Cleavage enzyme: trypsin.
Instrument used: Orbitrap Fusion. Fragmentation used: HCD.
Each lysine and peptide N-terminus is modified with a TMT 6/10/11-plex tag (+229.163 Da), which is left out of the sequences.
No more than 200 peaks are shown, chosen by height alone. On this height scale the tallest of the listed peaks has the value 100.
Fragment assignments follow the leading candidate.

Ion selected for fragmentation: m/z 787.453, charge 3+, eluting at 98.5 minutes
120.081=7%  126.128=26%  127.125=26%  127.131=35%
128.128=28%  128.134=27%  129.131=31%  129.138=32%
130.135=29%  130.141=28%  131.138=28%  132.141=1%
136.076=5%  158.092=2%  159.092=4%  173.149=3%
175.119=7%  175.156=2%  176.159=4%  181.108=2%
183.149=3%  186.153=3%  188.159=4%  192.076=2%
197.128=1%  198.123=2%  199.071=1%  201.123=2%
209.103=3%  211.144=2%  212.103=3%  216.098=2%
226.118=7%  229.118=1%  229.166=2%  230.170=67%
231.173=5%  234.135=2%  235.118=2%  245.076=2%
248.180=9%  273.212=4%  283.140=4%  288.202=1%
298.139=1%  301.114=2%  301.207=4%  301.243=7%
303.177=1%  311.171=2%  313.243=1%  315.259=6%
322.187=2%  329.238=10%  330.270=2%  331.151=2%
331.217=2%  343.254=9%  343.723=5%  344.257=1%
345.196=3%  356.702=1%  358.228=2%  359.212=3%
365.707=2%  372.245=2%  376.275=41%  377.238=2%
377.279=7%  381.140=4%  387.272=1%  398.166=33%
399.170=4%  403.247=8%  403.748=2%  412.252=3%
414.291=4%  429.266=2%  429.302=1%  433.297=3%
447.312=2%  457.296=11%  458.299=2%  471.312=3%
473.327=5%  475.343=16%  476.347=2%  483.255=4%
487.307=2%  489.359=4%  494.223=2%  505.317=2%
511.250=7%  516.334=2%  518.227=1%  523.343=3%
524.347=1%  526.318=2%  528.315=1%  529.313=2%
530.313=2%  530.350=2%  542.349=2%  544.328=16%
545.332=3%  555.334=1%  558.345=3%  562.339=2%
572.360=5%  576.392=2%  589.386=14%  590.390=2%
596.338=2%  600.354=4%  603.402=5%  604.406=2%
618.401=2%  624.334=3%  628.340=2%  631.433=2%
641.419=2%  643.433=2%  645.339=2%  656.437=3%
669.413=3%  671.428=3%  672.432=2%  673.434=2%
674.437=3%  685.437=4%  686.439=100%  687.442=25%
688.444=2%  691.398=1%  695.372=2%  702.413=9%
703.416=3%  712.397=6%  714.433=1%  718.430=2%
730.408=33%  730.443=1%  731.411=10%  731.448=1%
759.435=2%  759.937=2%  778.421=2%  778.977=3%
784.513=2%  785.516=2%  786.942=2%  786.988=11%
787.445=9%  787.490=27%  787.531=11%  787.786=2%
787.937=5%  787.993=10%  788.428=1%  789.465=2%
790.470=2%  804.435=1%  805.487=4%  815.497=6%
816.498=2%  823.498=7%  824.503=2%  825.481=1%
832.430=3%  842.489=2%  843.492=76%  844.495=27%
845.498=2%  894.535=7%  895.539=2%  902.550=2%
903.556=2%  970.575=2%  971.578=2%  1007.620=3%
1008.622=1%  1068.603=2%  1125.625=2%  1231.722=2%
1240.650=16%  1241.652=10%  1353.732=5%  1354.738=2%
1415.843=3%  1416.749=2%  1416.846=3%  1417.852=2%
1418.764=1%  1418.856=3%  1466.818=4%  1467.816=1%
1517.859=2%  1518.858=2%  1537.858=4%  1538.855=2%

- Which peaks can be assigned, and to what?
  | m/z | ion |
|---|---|
| 376.275 | y1 |
| 475.343 | y2 |
| 589.386 | y3 |
| 686.439 | y4 |
| 343.723 | y4++ |
| 823.498 | y5 |
| 412.252 | y5++ |
| 894.535 | y6 |
| 1007.620 | y7 |
| 1517.859 | y12 |
| 759.435 | y12++ |
| 329.238 | b1 |
| 457.296 | b2 |
| 544.328 | b3 |
| 730.408 | b4 |
| 843.492 | b5 |
| 1068.603 | b7 |
| 1125.625 | b8 |
| 1240.650 | b9 |
| 1353.732 | b10 |
| 1466.818 | b11 |
| 1537.858 | b12 |
| 572.360 | y3-NH3 |
| 669.413 | y4-NH3 |
| 526.318 | b3-H2O |
| 712.397 | b4-H2O |
| 825.481 | b5-H2O |
| 301.243 | a1 |
| 429.302 | a2 |
| 516.334 | a3 |
| 702.413 | a4 |
| 815.497 | a5 |
| 181.108 | internal AH-CO |
| 183.149 | internal LP-CO |
| 198.123 | internal PQ-CO |
| 201.123 | internal DI-CO |
| 209.103 | internal AH |
| 211.144 | internal LP |
| 212.103 | internal PN |
| 216.098 | internal QS |
| 226.118 | internal PQ |
| 229.118 | internal DI |
| 235.118 | internal HP |
| 283.140 | internal PQG |
| 301.114 | internal QGD |
| 311.171 | internal PNV |
| 322.187 | internal LAH |
| 398.166 | internal PQGD |
| 511.250 | internal PQGDI |
| 624.334 | internal PQGDIL |
| 159.092 | imm. W |
| 230.170 | cleaved tag |
| 126.128 | reporter ion |
| 127.125 | reporter ion |
| 127.131 | reporter ion |
| 128.128 | reporter ion |
| 128.134 | reporter ion |
| 129.131 | reporter ion |
| 129.138 | reporter ion |
| 130.135 | reporter ion |
| 130.141 | reporter ion |
| 131.138 | reporter ion |
| 132.141 | reporter ion isotope |
| 231.173 | cleaved tag isotope |
| 377.279 | y1 isotope |
| 399.170 | internal PQGD isotope |
| 458.299 | b2 isotope |
| 476.347 | y2 isotope |
| 545.332 | b3 isotope |
| 590.390 | y3 isotope |
| 687.442 | y4 isotope |
| 688.444 | y4 2nd isotope |
| 703.416 | a4 isotope |
| 731.411 | b4 isotope |
| 759.937 | y12++ isotope |
| 816.498 | a5 isotope |
| 824.503 | y5 isotope |
| 844.495 | b5 isotope |
| 845.498 | b5 2nd isotope |
| 895.539 | y6 isotope |
| 1008.622 | y7 isotope |
| 1241.652 | b9 isotope |
| 1354.738 | b10 isotope |
| 1467.816 | b11 isotope |
| 1518.858 | y12 isotope |
| 1538.855 | b12 isotope |

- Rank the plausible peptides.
  1) VQSWLPQGDILAHPNVK, 99%

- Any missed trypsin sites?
  It has none.

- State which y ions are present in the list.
  y1, y2, y3, y4, y5, y6, y7 and y12.

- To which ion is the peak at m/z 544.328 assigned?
  m/z 544.328 is assigned as b3, that is, the first 3 residues (VQS), charge 1+.

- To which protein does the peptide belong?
  UDP-glucuronosyltransferase (Ugt49B1, Q9W2J4), residues 355 to 371.